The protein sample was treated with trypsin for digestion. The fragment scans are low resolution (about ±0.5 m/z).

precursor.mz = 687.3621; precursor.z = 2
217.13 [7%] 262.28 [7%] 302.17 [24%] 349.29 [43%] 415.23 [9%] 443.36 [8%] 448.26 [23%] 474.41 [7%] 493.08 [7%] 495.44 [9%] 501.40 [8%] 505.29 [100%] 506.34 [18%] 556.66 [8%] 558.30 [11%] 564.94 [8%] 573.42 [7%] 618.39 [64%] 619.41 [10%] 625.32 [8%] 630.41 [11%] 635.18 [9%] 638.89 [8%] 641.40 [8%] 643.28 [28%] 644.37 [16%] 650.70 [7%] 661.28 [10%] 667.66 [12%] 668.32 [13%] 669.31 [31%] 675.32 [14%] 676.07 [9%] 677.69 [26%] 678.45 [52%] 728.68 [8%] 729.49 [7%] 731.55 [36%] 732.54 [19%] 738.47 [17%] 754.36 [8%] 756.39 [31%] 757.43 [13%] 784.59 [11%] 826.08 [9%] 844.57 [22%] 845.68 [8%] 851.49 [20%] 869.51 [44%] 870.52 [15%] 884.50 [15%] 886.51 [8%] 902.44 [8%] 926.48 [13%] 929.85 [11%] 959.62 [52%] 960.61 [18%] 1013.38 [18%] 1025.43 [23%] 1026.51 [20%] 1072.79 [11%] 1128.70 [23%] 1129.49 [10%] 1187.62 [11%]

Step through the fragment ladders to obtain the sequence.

Precursor: m/z 687.3621; charge: 2+; neutral mass: 1372.710 Da.

y-ion ladder, read starting at the C-terminus, from H2O plus a proton (19.018):
y2 262.28: +243.26 = a gap that could be D + K/Q, or E + N, or G + W, or R + S
y3 349.29: +87.01 = S
y4 448.26: +98.97 = V
y5 505.29: +57.03 = G
y6 618.39: +113.10 = L/I
y7 731.55: +113.16 = L/I
y8 844.57: +113.02 = L/I
y9 959.62: +115.05 = D
y10 1072.79: +113.17 = L/I
y11 1187.62: +114.83 = D
From the last y ion to the whole peptide (MH+): 186.10 = a gap that could be W, or A + D, or E + G, or S + V

b ladder from the N-terminus, baseline proton = 1.007:
b(n) 302.17: +301.16 = a gap that could be D + W
b(n) 415.23: +113.06 = L/I
b(n) 643.28: +228.05 = a gap that could be D + L/I, or E + V, or M + P, or N + N
b(n) 756.39: +113.11 = L/I
b(n) 869.51: +113.12 = L/I
b(n) 926.48: +56.97 = G

Result: (186.10 Da)DLDLLLGVS(243.26 Da), incomplete where a mass is shown. Mass does not tell L from I, so L stands for either.

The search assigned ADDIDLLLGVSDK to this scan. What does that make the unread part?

186.10 Da is AD, whose residues add up to 186.064.
243.26 Da is DK, whose residues add up to 243.122.
Total: 1372.709 Da calculated, 1372.710 Da from the precursor.

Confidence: 99%
Assigned peaks: {"505.29": "y5", "618.39": "y6", "959.62": "y9", "678.45": "p-H2O++", "869.51": "b8", "349.29": "y3", "731.55": "y7", "756.39": "b7", "643.28": "b6", "302.17": "b3", "448.26": "y4", "844.57": "y8", "851.49": "b8-H2O", "732.54": "y7 isotope", "506.34": "y5 isotope", "960.61": "y9 isotope", "738.47": "b7-H2O", "870.52": "b8 isotope", "757.43": "b7 isotope", "926.48": "b9", "1072.79": "y10", "1187.62": "y11", "619.41": "y6 isotope", "415.23": "b4", "845.68": "y8 isotope", "625.32": "b6-H2O", "262.28": "y2"}